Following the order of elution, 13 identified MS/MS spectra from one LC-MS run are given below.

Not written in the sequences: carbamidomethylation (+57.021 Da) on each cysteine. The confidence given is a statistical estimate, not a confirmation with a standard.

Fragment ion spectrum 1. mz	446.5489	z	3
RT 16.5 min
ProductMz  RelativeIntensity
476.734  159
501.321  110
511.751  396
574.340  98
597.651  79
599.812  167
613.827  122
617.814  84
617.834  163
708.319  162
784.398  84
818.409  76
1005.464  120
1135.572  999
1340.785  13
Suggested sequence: SDIASRCEMIR
Confidence: high
Modified residues: only the fixed ones; Error: +1.6 ppm; Protein's organism: Chlamydomonas reinhardtii; Precursor neutral mass: 1336.625 Da
Fragment annotation: 708.319 [y5]; 511.751 [y8^2+]; 1135.572 [y9]; 1005.464 [y8-NH3]

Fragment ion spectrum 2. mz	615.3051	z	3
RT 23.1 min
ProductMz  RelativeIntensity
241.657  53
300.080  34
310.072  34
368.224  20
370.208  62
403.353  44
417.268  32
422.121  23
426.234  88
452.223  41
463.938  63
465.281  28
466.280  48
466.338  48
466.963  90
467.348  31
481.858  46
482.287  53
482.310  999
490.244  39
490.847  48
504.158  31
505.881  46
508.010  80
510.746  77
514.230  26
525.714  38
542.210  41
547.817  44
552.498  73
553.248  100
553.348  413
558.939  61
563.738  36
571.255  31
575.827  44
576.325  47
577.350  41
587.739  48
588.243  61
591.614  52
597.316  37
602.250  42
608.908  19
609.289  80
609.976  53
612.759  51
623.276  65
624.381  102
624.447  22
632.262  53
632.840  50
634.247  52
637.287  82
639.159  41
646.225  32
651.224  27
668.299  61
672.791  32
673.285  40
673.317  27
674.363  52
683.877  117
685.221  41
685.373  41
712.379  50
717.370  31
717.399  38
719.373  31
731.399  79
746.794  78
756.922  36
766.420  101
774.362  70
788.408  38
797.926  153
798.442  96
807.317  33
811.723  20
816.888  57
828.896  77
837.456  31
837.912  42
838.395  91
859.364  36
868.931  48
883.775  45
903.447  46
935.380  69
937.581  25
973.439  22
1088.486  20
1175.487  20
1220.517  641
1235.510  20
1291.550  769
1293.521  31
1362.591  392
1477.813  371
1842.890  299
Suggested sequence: AVQDRFADSDDAAPPIR
Confidence: high
Modified residues: none; Error: +4.0 ppm; Protein's organism: Chlamydomonas reinhardtii; Precursor neutral mass: 1842.893 Da
Fragment annotation: 482.310 [y4]; 241.657 [y4^2+]; 553.348 [y5]; 624.381 [y6]; 370.208 [y7^2+]; 717.370 [b6]; 788.408 [b7]; 903.447 [b8]; 452.223 [b8^2+]; 553.248 [b10^2+]; 1220.517 [b11]; 1291.550 [b12]; 1362.591 [b13]; 368.224 [y3-NH3]; 465.281 [y4-NH3]; 828.896 [y15-NH3^2+]; 973.439 [b9-NH3]; 1088.486 [b10-NH3]; 602.250 [b11-NH3^2+]; 637.287 [b12-H2O^2+]; 672.791 [b13-H2O^2+]; 673.285 [b13-NH3^2+]; 609.289 [p-H2O^3+]; 490.244 [internal-DRFA]

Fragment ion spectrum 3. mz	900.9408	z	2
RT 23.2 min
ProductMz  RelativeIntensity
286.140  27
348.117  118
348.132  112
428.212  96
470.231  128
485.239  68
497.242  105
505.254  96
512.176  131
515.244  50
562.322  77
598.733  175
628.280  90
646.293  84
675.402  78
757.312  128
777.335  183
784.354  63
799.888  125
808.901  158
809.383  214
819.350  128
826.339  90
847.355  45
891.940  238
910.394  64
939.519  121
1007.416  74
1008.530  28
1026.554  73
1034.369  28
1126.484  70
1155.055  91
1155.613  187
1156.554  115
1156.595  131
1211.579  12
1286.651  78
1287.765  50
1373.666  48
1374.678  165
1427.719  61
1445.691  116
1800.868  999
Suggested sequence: SPTAASMESYTLEGTKK
Confidence: very high
Modified residues: none; Error: +3.3 ppm; Protein's organism: Chlamydomonas reinhardtii; Precursor neutral mass: 1799.867 Da
Fragment annotation: 562.322 [y5]; 675.402 [y6]; 939.519 [y8]; 1026.554 [y9]; 1286.651 [y11]; 1373.666 [y12]; 808.901 [y15^2+]; 286.140 [b3]; 428.212 [b5]; 515.244 [b6]; 646.293 [b7]; 1126.484 [b11]; 1008.530 [y9-H2O]; 505.254 [y9-NH3^2+]; 799.888 [y15-H2O^2+]; 497.242 [b6-H2O]; 628.280 [b7-H2O]; 757.312 [b8-H2O]; 1007.416 [b10-H2O]; 891.940 [p-H2O^2+]; 1800.868 [p]

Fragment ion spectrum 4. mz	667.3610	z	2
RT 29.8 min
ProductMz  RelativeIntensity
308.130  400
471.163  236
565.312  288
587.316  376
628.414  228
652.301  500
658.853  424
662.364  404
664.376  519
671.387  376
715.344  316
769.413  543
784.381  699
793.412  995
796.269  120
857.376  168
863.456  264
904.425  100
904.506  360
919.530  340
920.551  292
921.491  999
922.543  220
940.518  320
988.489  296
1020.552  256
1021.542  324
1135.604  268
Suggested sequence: VVDVQEVYGVAR
Confidence: high
Modified residues: none; Error: +2.8 ppm; Protein's organism: Chlamydomonas reinhardtii; Precursor neutral mass: 1332.707 Da
Fragment annotation: 565.312 [y5]; 664.376 [y6]; 793.412 [y7]; 921.491 [y8]; 1020.552 [y9]; 769.413 [b7]; 658.853 [p-NH3^2+]

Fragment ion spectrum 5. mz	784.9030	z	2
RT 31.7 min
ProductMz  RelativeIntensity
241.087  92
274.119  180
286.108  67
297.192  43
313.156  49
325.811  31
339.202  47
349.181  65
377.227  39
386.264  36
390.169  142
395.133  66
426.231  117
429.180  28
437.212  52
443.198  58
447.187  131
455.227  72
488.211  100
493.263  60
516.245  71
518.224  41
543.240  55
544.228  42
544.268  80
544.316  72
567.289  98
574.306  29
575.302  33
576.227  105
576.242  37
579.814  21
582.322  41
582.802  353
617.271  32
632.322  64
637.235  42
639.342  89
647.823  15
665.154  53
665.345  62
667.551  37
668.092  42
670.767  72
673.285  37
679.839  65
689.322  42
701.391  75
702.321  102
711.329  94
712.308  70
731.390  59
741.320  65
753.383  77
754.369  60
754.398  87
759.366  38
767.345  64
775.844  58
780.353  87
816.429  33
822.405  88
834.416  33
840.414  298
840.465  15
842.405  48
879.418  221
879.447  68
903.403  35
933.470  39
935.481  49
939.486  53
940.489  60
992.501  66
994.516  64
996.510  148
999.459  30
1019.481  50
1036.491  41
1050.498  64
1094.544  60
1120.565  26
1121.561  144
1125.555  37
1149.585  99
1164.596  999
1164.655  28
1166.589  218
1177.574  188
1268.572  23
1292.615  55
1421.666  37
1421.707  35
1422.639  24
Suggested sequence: FSGLPAGVSPYSTGTK
Confidence: very high
Modified residues: none; Error: +2.1 ppm; Protein's organism: Chlamydomonas reinhardtii; Precursor neutral mass: 1567.791 Da
Fragment annotation: 493.263 [y5]; 753.383 [y7]; 840.414 [y8]; 939.486 [y9]; 996.510 [y10]; 1164.596 [y12]; 582.802 [y12^2+]; 639.342 [y13^2+]; 816.429 [b9]; 822.405 [y8-H2O]; 274.119 [b3-H2O]; 339.202 [internal-GLPA]; 940.489 [y9 iso1]

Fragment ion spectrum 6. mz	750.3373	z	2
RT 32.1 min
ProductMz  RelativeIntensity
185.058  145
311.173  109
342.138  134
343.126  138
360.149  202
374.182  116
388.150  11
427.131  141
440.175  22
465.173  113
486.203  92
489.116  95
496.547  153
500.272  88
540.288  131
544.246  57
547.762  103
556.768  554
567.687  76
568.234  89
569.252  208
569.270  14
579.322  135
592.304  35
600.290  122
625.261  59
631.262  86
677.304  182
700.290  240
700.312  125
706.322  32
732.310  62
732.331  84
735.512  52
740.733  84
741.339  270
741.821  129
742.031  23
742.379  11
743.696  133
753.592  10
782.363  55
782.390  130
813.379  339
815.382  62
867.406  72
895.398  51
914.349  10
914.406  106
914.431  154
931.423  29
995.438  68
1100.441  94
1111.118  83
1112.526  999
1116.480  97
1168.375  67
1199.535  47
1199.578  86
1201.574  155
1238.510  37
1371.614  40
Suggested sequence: GADGSPTTIMCFSR
Confidence: very high
Modified residues: only the fixed ones; Error: +3.7 ppm; Protein's organism: Chlamydomonas reinhardtii; Precursor neutral mass: 1498.660 Da
Fragment annotation: 569.252 [y4]; 700.290 [y5]; 813.379 [y6]; 914.431 [y7]; 1112.526 [y9]; 556.768 [y9^2+]; 1199.535 [y10]; 600.290 [y10^2+]; 1371.614 [y12]; 388.150 [b5]; 931.423 [b10]; 1238.510 [b12]; 547.762 [y9-H2O^2+]; 677.304 [y12-H2O^2+]; 568.234 [b7-H2O]; 782.363 [b9-H2O]; 741.339 [p-H2O^2+]; 741.821 [p-NH3^2+]

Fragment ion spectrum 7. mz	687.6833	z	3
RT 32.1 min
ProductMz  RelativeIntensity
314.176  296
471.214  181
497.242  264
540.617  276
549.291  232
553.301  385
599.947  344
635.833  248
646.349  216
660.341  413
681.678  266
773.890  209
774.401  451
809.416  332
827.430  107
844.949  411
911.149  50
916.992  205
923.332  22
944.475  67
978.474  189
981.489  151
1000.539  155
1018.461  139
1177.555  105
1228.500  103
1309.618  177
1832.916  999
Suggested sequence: VEGSAAYLNDAATELAPGRR
Confidence: high
Modified residues: none; Error: -0.3 ppm; Protein's organism: Chlamydomonas reinhardtii; Precursor neutral mass: 2060.028 Da
Fragment annotation: 635.833 [y12^2+]; 773.890 [y14^2+]; 809.416 [y15^2+]; 844.949 [y16^2+]; 1832.916 [y18]; 981.489 [y19^2+]; 497.242 [b6-H2O]; 681.678 [p-H2O^3+]

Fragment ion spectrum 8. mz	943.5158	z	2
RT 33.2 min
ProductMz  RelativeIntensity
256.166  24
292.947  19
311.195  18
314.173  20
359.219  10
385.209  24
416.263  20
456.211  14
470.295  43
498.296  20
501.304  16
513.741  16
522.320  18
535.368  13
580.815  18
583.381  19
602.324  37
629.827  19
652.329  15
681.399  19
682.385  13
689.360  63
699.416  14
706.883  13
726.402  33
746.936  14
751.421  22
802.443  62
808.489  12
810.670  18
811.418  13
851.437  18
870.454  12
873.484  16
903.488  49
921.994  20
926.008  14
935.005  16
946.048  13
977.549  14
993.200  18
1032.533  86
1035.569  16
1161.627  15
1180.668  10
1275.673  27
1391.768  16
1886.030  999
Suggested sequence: LAAELLDKETLSGEQIR
Confidence: very high
Modified residues: none; Error: +0.7 ppm; Protein's organism: Chlamydomonas reinhardtii; Precursor neutral mass: 1885.017 Da
Fragment annotation: 416.263 [y3]; 602.324 [y5]; 689.360 [y6]; 802.443 [y7]; 903.488 [y8]; 1032.533 [y9]; 580.815 [y10^2+]; 1275.673 [y11]; 751.421 [y13^2+]; 256.166 [b3]; 385.209 [b4]; 498.296 [b5]; 726.402 [b7]; 629.827 [y11-NH3^2+]; 1180.668 [b11-NH3]; 470.295 [a5]; 935.005 [p-NH3^2+]; 1886.030 [p]; 314.173 [internal-AEL]

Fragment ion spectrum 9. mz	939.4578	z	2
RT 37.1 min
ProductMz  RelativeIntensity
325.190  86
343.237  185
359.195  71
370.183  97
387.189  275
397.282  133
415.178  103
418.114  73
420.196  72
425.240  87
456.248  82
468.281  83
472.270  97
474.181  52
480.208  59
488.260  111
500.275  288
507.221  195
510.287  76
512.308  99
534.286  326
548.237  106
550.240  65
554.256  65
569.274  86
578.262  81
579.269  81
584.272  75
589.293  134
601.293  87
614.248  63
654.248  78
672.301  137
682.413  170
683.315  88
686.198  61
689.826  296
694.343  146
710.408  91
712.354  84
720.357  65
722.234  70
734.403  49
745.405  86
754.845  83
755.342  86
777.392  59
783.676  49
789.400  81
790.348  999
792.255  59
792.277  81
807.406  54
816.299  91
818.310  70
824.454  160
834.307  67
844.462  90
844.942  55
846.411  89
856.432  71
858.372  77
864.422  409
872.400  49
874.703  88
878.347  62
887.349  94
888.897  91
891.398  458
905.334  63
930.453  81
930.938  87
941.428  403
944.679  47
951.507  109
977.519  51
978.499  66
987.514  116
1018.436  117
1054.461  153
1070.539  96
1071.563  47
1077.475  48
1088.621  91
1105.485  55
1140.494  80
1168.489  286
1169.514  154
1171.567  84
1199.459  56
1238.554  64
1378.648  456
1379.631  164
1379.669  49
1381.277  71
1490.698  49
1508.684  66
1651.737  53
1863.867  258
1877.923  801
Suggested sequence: LSGLEPLNYTPDASNMR
Confidence: high
Modified residues: none; Error: +1.1 ppm; Protein's organism: Chlamydomonas reinhardtii; Precursor neutral mass: 1876.901 Da
Fragment annotation: 420.196 [y3]; 578.262 [y5]; 790.348 [y7]; 891.398 [y8]; 1054.461 [y9]; 1168.489 [y10]; 1378.648 [y12]; 689.826 [y12^2+]; 500.275 [b5]; 710.408 [b7]; 824.454 [b8]; 987.514 [b9]; 1070.539 [b10-H2O]; 682.413 [a7]; 930.453 [p-H2O^2+]; 930.938 [p-NH3^2+]; 387.189 [internal-SGLE]

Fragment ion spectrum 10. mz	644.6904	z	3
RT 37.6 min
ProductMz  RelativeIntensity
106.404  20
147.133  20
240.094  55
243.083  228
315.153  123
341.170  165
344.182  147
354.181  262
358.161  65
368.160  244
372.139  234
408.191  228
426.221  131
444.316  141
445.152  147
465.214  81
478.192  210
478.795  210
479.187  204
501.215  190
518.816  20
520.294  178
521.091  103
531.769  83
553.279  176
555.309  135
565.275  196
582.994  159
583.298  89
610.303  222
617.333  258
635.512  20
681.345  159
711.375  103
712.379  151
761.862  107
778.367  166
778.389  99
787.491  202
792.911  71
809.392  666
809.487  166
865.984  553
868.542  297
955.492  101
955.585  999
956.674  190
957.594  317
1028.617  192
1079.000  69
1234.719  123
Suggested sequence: AQPQQQQPAPATELALLK
Confidence: high
Modified residues: none; Error: +0.9 ppm; Protein's organism: Chlamydomonas reinhardtii; Precursor neutral mass: 1931.049 Da
Fragment annotation: 444.316 [y4]; 787.491 [y7]; 955.585 [y9]; 553.279 [b5]; 681.345 [b6]; 809.392 [b7]; 1234.719 [y12-NH3]; 408.191 [b4-NH3]; 344.182 [internal-TEL]; 354.181 [internal-QPQ]

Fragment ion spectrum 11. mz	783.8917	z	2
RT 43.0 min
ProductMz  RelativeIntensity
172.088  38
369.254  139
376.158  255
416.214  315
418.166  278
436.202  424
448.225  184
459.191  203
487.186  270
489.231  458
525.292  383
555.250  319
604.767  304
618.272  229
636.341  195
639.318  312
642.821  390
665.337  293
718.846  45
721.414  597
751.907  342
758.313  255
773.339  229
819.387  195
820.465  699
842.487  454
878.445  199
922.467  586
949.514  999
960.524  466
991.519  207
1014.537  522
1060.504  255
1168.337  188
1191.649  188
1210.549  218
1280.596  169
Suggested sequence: LM(ox)DLEEVYQAALR
Confidence: high
Modified residues: oxidation on M2; Error: -4.5 ppm; Protein's organism: Chlamydomonas reinhardtii; Precursor neutral mass: 1565.769 Da
Fragment annotation: 820.465 [y7]; 949.514 [y8]; 1191.649 [y10]; 376.158 [b3]; 489.231 [b4]; 618.272 [b5]; 718.846 [y12-NH3^2+]

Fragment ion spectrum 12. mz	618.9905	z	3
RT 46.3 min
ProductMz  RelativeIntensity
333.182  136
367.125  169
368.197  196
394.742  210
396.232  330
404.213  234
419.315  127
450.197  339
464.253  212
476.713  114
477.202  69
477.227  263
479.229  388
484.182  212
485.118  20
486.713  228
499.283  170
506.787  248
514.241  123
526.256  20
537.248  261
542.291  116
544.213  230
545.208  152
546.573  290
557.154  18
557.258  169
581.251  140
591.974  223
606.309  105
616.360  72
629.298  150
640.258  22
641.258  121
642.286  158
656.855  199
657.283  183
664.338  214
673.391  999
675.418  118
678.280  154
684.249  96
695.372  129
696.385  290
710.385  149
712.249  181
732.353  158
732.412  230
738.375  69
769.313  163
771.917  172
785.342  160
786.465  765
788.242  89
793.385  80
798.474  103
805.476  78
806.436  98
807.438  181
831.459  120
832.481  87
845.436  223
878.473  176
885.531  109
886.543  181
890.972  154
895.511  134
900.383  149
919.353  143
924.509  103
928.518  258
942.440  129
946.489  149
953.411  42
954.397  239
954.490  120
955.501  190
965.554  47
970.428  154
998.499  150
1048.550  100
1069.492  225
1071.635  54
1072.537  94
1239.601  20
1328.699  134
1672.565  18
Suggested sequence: QEGDNIQNAVLGVIAEGK
Confidence: high
Modified residues: none; Error: +0.7 ppm; Protein's organism: Chlamydomonas reinhardtii; Precursor neutral mass: 1853.950 Da
Fragment annotation: 333.182 [y3]; 404.213 [y4]; 616.360 [y6]; 673.391 [y7]; 786.465 [y8]; 885.531 [y9]; 657.283 [b6]; 785.342 [b7]; 970.428 [b9]; 1069.492 [b10]; 1239.601 [b12]; 499.283 [y5-H2O]; 640.258 [b6-NH3]; 953.411 [b9-NH3]

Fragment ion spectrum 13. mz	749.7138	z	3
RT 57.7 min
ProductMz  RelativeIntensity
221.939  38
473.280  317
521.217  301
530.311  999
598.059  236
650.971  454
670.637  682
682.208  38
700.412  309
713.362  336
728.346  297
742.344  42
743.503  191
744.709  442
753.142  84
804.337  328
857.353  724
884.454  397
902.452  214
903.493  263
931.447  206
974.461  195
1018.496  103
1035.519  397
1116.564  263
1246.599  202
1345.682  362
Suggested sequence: SWELKGTESIDVSDGLGANIR
Confidence: high
Modified residues: none; Error: +0.7 ppm; Precursor neutral mass: 2246.120 Da
Fragment annotation: 473.280 [y4]; 530.311 [y5]; 700.412 [y7]; 902.452 [y9]; 1116.564 [y11]; 931.447 [b8]; 1018.496 [b9]; 1246.599 [b11]; 1345.682 [b12]; 884.454 [y9-H2O]

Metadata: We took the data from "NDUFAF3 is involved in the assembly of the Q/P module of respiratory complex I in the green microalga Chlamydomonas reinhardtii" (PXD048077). Sample source (organism): Chlamydomonas reinhardtii. The sample: material: purified mitochondria; extract: immunoprecipitation eluate. Cleavage enzyme: trypsin. Spectra were acquired on Q Exactive.